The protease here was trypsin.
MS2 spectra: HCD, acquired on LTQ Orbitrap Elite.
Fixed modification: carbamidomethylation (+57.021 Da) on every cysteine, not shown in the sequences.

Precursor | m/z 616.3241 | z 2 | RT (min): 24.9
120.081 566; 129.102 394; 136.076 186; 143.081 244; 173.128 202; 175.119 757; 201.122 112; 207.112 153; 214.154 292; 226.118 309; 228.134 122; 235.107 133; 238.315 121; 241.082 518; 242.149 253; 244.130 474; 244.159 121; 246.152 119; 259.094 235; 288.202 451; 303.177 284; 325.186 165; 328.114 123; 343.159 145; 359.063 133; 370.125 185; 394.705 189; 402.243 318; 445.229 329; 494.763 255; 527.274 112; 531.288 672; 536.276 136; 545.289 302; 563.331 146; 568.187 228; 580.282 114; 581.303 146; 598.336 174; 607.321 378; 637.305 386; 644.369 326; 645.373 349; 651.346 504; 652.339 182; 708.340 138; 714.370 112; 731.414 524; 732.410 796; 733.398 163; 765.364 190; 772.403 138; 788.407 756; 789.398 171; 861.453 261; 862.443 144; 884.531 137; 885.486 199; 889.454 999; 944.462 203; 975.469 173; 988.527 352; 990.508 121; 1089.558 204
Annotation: 120.081: imm(F), 143.081: b2, 173.128: internal TV-28, 175.119: y1, 201.122: internal TV, 207.112: internal SF-28, 226.118: b3-18, 235.107: internal SF, 244.130: b3, 288.202: y2, 325.186: b4-18, 394.705: y6^2+, 445.229: y7^2+, 494.763: y8^2+, 536.276: y9-18^2+, 545.289: y9^2+, 581.303: b6, 607.321: p-18^2+, 651.346: y5, 788.407: y6, 889.454: y7, 944.462: b9, 988.527: y8, 1089.558: y9
Top hit: AATVTHSFEIR
Certainty: 99%
Modifications: none | Molecular formula: C54H86N16O17 | Calculated monoisotopic mass: 1230.6357 Da | Intensity explained: 47% | Bonds covered: 7 of 10 | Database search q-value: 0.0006 | Precursor neutral mass: 1230.634 Da | Order taken from the database: S7-E9